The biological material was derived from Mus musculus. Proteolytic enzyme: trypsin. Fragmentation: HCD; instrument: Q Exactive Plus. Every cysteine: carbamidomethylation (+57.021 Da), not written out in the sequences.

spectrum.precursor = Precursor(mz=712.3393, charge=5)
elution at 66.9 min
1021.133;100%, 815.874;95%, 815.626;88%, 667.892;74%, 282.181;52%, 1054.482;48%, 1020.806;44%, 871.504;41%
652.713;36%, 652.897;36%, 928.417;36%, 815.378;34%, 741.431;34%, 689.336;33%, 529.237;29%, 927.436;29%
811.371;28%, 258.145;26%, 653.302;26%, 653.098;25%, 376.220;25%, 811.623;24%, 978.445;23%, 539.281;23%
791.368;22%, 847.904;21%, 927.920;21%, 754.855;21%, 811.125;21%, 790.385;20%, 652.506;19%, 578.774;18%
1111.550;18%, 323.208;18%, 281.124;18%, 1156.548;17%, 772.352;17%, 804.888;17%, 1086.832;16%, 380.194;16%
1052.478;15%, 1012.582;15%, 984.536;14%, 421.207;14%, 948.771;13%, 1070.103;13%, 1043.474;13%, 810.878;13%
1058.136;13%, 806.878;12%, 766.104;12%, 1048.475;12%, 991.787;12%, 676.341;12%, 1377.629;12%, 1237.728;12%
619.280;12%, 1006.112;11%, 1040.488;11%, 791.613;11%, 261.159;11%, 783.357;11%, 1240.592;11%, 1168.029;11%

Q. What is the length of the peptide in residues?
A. Number of residues: 30.

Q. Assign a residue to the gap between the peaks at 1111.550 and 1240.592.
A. The match is glutamate (E): gap 129.042, residue mass 129.043.

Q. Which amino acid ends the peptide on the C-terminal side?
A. K = lysine.

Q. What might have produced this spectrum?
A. LSVPTSEWQRGDVFTCSVMHEALHNHYTQK
Confidence: almost certain, 99%

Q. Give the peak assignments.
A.
mz,ion
376.220,y3+
539.281,y4+
676.341,y5+
790.385,y6+
927.436,y7+
1111.550,y9+
1240.592,y10+
689.336,y11++
754.855,y12++
847.904,y14++
927.920,y15++
978.445,y16++
948.771,y23+++
991.787,y24+++
1020.806,y25+++
1054.482,y26+++
1086.832,y27+++
652.506,y27^5
258.145,y2-NH3+
1043.474,y17-NH3++
282.181,b3-H2O+
928.417,y15++ isotope
1021.133,y25+++ isotope